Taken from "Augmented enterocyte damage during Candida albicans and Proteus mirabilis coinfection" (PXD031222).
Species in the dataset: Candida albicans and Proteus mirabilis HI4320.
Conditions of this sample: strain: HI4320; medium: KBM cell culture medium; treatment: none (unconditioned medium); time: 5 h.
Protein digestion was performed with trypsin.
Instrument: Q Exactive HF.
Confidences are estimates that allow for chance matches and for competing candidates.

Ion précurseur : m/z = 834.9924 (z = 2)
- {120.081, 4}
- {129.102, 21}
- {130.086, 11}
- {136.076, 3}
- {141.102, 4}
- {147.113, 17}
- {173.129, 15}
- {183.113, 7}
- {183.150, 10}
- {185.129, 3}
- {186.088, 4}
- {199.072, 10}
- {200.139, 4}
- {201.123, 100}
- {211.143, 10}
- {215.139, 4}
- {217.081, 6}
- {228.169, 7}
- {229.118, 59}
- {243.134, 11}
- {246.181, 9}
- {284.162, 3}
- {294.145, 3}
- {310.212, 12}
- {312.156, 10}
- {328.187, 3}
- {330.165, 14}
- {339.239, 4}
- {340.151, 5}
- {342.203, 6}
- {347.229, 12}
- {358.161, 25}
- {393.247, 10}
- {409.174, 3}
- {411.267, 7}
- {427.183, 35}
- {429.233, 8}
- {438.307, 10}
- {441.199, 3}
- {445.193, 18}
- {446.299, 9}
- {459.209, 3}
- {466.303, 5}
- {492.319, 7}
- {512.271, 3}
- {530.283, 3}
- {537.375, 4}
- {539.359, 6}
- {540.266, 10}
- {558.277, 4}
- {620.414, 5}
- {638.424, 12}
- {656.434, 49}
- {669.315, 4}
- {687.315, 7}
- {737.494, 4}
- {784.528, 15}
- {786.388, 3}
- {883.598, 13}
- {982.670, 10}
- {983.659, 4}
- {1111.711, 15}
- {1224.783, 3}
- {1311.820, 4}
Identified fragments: 129.102 (y1-H2O), 130.086 (y1-NH3), 147.113 (y1), 183.150 (internal-PI-CO), 199.072 (internal-ES-H2O), 201.123 (a2), 211.143 (internal-PI), 215.139 (internal-LE-CO), 217.081 (internal-ES), 228.169 (y2-H2O), 229.118 (b2), 243.134 (internal-LE), 246.181 (y2), 310.212 (internal-PIV), 328.187 (internal-EVV), 330.165 (a3), 339.239 (internal-KPI), 340.151 (b3-H2O), 342.203 (internal-IEV), 347.229 (y3), 358.161 (b3), 427.183 (b4-H2O), 429.233 (internal-SIEV), 438.307 (internal-VKPI), 445.193 (b4), 446.299 (y4), 459.209 (internal-ESIE), 530.283 (a5), 540.266 (b5-H2O), 558.277 (b5), 638.424 (y6-H2O), 656.434 (y6), 669.315 (b6-H2O), 687.315 (b6), 784.528 (y7), 786.388 (b7), 883.598 (y8), 982.670 (y9), 1111.711 (y10), 1224.783 (y11), 1311.820 (y12)
Best hit: DLESIEVVKPIVTVK - 0.99
Molecular formula: C76H133N17O24 | Calculated monoisotopic mass: 1667.9709 Da | Error: -0.4 ppm | Bond coverage: 12 of 14 | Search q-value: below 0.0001 | From protein: Trigger factor (tig, B4EU52) | Position in protein: 119-133 | Organism: Proteus mirabilis | Order taken from the database: D1-L2, P10-I11